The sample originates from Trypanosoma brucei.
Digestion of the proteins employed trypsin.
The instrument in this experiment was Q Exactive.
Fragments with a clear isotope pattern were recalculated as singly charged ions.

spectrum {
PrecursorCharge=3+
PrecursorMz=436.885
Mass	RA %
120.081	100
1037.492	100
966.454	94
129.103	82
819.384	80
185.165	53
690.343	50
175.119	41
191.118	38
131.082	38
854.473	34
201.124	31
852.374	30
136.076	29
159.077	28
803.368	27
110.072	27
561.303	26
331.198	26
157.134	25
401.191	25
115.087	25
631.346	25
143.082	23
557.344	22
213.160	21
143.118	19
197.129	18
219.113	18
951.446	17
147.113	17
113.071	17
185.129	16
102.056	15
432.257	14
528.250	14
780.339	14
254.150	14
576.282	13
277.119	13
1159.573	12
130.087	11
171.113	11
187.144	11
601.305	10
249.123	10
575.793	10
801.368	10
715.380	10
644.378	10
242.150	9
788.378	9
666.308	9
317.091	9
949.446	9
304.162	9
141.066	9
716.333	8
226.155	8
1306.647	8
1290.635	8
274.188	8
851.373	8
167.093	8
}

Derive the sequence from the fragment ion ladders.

The precursor, m/z 436.885 with charge state 3+, has neutral mass 1307.633 Da.

Stepping through the y ions from the C-terminus, beginning from water plus a proton (19.018):
y1 175.119: +156.101 = R
y2 304.162: +129.043 = E
y3 432.257: +128.095 = K
y4 561.303: +129.046 = E
y5 690.343: +129.040 = E
y6 819.384: +129.041 = E
y7 966.454: +147.070 = F
y8 1037.492: +71.038 = A
End of the y ladder to MH+: 271.15 = a stretch of undetermined residues

So far the sequence reads (271.15 Da)AFEEEKER, with masses in place of the unread parts.

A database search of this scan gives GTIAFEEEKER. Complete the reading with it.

Gap 271.15 -> GTI (271.153)
Peptide mass: 1307.636 Da (calculated).

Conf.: near certain, 99%
Ion assignments: 120.08 is F immonium, 1037.49 is y8, 966.45 is y7, 819.38 is y6, 690.34 is y5, 175.12 is y1, 191.12 is internal-AF-CO, 131.08 is a2, 159.08 is b2, 561.30 is y4, 157.13 is internal-IA-CO, 401.19 is y6-H2O(2+), 219.11 is internal-AF, 185.13 is internal-IA, 102.06 is E immonium, 432.26 is y3, 254.15 is b3-H2O, 277.12 is internal-FE, 601.31 is b6-H2O, 249.12 is internal-FE-CO, 575.79 is y9(2+), 801.37 is y6-H2O, 304.16 is y2, 141.07 is b2-H2O